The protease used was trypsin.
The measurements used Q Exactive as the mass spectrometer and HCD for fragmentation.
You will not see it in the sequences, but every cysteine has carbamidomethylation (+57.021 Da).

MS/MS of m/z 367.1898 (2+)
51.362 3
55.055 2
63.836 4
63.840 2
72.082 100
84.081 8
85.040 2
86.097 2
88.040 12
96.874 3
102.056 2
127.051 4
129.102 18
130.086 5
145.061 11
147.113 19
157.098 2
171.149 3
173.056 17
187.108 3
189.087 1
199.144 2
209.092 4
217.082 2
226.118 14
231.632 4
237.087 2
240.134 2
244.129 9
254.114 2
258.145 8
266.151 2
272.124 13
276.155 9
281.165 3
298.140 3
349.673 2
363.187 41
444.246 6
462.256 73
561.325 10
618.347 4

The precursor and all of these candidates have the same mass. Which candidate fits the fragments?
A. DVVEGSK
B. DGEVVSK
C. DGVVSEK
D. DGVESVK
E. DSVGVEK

The answer is C, DGVVSEK.

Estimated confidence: confident
Assignments:
72.082: V immonium
84.081: K-NH3 immonium
88.040: a1
102.056: E immonium
129.102: y1-H2O
130.086: y1-NH3
145.061: a2
147.113: y1
157.098: internal GV
171.149: internal VV-CO
173.056: b2
187.108: internal VS
189.087: internal SE-CO
199.144: internal VV
217.082: internal SE
231.632: y4++
244.129: a3
254.114: b3-H2O
258.145: y2-H2O
272.124: b3
276.155: y2
281.165: y5++
363.187: y3
444.246: y4-H2O
462.256: y4
561.325: y5
618.347: y6